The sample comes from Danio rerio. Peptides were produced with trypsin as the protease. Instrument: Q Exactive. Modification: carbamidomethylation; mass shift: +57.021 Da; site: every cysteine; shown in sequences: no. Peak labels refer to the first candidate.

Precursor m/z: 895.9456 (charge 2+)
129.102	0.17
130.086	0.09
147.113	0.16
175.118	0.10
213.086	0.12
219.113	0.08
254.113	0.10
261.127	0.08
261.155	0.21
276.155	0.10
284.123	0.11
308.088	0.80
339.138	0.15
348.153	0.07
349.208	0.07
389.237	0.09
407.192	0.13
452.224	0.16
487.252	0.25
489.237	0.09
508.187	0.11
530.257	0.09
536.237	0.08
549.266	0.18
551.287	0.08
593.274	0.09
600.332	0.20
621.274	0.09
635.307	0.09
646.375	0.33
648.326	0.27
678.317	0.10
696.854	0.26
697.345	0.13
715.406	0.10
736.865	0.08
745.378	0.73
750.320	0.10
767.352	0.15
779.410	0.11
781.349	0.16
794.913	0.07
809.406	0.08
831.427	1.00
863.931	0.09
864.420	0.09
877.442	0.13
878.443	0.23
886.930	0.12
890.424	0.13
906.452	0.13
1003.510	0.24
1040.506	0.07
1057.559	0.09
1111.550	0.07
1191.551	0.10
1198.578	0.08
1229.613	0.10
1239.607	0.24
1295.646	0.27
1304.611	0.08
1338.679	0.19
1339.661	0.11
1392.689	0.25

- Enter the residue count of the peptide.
  A total of 16 residues.

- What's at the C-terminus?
  Lysine, K.

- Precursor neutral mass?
  1789.877 Da = 2 × (m/z − 1.00728).

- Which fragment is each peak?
  y1-H2O = 129.102, y1-NH3 = 130.086, y1 = 147.113, b2-H2O = 213.086, y2 = 261.155, b3-H2O = 284.123, y4 = 487.252, b10-NH3 2+ = 530.257, y5 = 600.332, y11 2+ = 648.326, y12 2+ = 696.854, y6-H2O = 697.345, y13-NH3 2+ = 736.865, y13 2+ = 745.378, y15 2+ = 831.427, prec-H2O 2+ = 886.930, b11 = 1191.551, y10 = 1198.578, y11 = 1295.646, y12 = 1392.689

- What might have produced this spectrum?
  ETAPPPPKEEDLPENK - firm

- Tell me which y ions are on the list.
  y1, y2, y4, y5, y10, y11, y12, y13 and y15.